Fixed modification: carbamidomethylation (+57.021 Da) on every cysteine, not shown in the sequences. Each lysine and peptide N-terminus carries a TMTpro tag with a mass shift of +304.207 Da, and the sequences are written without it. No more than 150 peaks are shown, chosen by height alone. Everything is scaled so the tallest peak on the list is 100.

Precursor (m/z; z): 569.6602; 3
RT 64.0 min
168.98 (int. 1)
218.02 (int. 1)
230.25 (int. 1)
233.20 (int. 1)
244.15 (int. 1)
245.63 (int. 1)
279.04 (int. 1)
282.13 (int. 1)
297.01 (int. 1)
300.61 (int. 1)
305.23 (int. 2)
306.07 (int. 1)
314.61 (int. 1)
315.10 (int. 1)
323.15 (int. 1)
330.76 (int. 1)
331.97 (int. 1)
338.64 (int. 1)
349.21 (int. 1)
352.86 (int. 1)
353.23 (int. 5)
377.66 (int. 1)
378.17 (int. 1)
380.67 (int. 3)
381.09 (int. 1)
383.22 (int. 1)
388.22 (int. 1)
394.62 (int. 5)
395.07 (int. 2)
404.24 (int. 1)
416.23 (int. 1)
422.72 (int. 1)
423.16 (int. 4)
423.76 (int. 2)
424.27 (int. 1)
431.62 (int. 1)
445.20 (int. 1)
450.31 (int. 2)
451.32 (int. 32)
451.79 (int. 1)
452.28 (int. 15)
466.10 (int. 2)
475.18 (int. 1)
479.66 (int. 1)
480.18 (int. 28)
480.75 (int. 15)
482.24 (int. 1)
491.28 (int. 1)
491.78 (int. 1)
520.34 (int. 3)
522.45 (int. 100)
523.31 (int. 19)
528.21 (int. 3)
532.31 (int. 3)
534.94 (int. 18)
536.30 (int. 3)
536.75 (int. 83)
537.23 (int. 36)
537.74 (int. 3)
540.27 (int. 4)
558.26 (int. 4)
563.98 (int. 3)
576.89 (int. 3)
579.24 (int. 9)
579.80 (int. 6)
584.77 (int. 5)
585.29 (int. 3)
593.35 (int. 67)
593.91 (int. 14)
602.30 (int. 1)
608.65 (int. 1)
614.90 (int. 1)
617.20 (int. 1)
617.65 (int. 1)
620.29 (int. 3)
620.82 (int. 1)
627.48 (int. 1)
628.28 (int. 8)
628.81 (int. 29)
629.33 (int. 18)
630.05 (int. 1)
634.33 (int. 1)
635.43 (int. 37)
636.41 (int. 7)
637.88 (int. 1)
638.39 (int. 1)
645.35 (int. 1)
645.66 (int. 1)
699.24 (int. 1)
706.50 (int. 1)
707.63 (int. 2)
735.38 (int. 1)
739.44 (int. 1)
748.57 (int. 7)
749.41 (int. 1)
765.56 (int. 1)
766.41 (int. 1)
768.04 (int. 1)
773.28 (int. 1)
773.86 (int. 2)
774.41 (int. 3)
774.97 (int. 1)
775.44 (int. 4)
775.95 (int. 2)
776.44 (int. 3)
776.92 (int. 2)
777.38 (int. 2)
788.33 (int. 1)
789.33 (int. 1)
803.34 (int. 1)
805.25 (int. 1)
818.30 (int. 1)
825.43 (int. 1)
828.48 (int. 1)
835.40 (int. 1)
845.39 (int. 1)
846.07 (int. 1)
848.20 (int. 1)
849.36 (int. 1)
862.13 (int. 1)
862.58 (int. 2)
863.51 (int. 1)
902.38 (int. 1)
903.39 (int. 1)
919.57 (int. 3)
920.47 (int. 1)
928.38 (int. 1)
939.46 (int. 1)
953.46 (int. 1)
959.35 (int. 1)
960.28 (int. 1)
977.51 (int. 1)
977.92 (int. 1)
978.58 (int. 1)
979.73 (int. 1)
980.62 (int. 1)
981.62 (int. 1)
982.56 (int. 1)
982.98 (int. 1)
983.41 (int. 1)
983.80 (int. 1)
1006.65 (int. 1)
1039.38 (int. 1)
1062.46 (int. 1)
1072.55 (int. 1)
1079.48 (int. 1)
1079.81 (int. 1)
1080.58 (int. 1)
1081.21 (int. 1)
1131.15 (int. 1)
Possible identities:
#1 WHCGNLLAK: 99%
PTMs: only the fixed ones
Elemental formula: C65[13C]14H125N17[15N]4O18S
Intensity explained: 63%
Bonds covered: 7 of 8
Residues the ladder does not order: W1-H2
Explained peaks:
ion	m/z
b(3)^2+	394.62
y(1)	451.32
b(5)^2+	480.18
y(2)	522.45
y(2) 13C	523.31
b(6)^2+	536.75
y(7)^2+	540.27
b(7)^2+	593.35
b(2)	628.28
b(8)^2+	628.81
y(3)	635.43
y(3) 13C	636.41
y(4)	748.57
y(4) 13C	749.41
y(5)	862.58
y(5) 13C	863.51
y(6)	919.57
y(6) 13C	920.47

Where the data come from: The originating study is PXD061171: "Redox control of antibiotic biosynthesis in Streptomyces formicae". Sample source (organism): Streptomyces formicae. The sample: material: whole-cell biomass; medium: SFM agar; time: 5 days growth. The digestion used trypsin. Acquired on Orbitrap Eclipse with CID. Fragment m/z values are accurate only to about 0.5.